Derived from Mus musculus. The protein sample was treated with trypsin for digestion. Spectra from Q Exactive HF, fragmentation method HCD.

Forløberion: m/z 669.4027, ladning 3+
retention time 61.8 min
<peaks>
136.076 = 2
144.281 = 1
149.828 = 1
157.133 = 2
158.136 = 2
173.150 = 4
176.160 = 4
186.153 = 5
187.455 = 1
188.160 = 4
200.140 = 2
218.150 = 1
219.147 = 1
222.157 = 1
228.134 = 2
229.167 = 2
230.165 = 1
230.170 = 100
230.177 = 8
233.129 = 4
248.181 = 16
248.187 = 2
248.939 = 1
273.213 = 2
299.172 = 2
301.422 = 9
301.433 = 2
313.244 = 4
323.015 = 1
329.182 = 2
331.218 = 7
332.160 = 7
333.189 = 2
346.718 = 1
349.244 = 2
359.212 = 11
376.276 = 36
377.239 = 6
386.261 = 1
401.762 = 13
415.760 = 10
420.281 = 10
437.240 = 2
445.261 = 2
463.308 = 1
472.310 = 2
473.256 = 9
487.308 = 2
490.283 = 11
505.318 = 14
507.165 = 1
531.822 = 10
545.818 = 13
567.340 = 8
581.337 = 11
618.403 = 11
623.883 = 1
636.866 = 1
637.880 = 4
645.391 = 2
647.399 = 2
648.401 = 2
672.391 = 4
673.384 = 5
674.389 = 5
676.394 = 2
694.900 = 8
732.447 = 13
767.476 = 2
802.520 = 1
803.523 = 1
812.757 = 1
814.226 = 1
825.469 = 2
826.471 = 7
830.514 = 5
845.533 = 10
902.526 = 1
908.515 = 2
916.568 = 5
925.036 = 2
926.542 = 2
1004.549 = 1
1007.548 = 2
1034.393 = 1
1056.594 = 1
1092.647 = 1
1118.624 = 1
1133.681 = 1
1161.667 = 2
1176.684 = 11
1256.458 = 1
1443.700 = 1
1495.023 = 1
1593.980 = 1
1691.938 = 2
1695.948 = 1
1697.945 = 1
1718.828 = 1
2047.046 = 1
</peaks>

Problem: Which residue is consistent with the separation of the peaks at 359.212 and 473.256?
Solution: Spacing 114.044 -> asparagine (N), residue mass 114.043.

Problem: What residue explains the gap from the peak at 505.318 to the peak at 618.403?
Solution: Observed difference: 113.085. Matching residue: leucine or isoleucine (L/I). Residue mass: 113.084.

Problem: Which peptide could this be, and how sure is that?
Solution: [TMT6plex]-ENK[TMT6plex]PYALNLEK[TMT6plex]
Reliability: 0.99

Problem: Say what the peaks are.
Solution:
m/z 230.170: whole tag
m/z 376.276: y1
m/z 505.318: y2
m/z 545.818: b5^2+
m/z 732.447: y4
m/z 1176.684: y8
m/z 359.212: b1
m/z 581.337: b6^2+
m/z 618.403: y3
m/z 415.760: b3^2+
m/z 845.533: y5
m/z 473.256: b2
m/z 694.900: b8^2+
m/z 332.160: PYA internal
m/z 331.218: a1
m/z 916.568: y6
m/z 830.514: b3
m/z 637.880: b7^2+
m/z 445.261: a2
m/z 487.308: y2-H2O
m/z 136.076: Y immonium
m/z 767.476: y9^2+
m/z 1161.667: b6
m/z 299.172: ALN internal
m/z 802.520: a3

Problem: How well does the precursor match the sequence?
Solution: The calculated m/z is 669.4012, so the error is +2.3 ppm.

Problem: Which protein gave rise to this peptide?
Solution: Secretogranin-2 (Scg2, Q03517), residues 133 to 143.